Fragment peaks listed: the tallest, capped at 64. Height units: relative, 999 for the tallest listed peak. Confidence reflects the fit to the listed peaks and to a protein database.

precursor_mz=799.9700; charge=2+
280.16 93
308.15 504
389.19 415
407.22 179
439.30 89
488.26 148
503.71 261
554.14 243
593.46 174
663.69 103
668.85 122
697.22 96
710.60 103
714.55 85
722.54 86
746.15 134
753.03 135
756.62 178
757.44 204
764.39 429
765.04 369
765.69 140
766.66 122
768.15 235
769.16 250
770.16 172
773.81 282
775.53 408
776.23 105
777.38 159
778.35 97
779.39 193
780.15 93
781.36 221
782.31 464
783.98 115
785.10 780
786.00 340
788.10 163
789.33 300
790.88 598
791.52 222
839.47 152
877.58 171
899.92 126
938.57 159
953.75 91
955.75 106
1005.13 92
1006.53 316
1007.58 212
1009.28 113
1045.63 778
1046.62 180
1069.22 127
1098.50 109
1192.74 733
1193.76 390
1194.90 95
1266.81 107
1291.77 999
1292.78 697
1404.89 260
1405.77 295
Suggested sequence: H[Carbamidomethyl]LVFPLLEFLSVK [0.70]; alternatively [Carbamidomethyl]-HLVFPLLEFLSVK [0.20]
Observed mass: 1597.925 Da
Peak identities (first sequence): 280.16: a2; 308.15: b2; 389.19: b3-H2O; 407.22: b3; 439.30: b7²⁺; 593.46: y5; 722.54: y6; 764.39: b6; 790.88: precursor-H2O²⁺; 877.58: b7; 1006.53: b8; 1007.58: b8 iso1; 1045.63: y9; 1046.62: y9 iso1; 1192.74: y10; 1193.76: y10 iso1; 1266.81: b10; 1291.77: y11; 1292.78: y11 iso1; 1404.89: y12

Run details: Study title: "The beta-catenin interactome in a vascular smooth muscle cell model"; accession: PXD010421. The specimen is from Rattus norvegicus. Recorded for this sample: strain: A10 (ATCC CRL-1476); material: aortic vascular smooth muscle cells; medium: high glucose DMEM with 10% fetal bovine serum; treatment: rabbit serum control pull-down; extract: immunoprecipitate eluate. The digesting enzyme was trypsin. Spectra from LTQ Orbitrap Elite, fragmentation method CID. Expect fragment mass errors of up to 0.5 m/z.